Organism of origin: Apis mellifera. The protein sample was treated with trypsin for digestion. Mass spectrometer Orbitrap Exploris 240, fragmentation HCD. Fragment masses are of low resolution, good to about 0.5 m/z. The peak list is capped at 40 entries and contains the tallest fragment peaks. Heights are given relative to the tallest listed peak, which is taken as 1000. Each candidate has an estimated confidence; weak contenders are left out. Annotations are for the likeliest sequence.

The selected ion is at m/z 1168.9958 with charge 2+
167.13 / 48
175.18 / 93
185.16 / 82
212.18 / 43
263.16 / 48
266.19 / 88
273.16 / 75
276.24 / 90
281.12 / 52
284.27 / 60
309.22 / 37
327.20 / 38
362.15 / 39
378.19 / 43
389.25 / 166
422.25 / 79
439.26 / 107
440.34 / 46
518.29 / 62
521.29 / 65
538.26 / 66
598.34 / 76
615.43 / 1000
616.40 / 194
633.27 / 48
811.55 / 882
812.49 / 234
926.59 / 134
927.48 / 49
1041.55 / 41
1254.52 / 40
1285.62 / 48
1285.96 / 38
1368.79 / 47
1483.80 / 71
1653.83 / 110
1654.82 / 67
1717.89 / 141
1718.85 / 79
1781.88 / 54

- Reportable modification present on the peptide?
  Yes. Present: oxidation on M8 and oxidation on M10.

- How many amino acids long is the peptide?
  21 residues in total.

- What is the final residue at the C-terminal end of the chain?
  It is arginine (R).

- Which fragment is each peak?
  175.18 [y1 +R], 276.24 [y2 +T], 389.25 [y3 +I], 518.29 [y4 +E], 615.43 [y5 +P], 811.55 [y7 +PV], 926.59 [y8 +D], 1041.55 [y9 +D], 1285.62 [y11 +DE], 1781.88 [y15], 273.16 [b3 +ASN], 598.34 [y5-NH3], 439.26 [b5-H2O], 538.26 [b6-H2O], 616.40 [y5 iso1], 812.49 [y7 iso1], 927.48 [y8 iso1]

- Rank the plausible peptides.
  ASNPSVSM[+15.9949]DM[+15.9949]DEDDPVPEITR
Chance of being right: 99%

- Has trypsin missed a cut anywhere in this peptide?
  It has none.

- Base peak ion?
  Ion y5 is the peak at m/z 615.43: the last 5 residues (PEITR), charge 1+.

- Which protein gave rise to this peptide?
  vesicle-fusing ATPase (409377, A0A7M7GVC8), residues 711 to 731.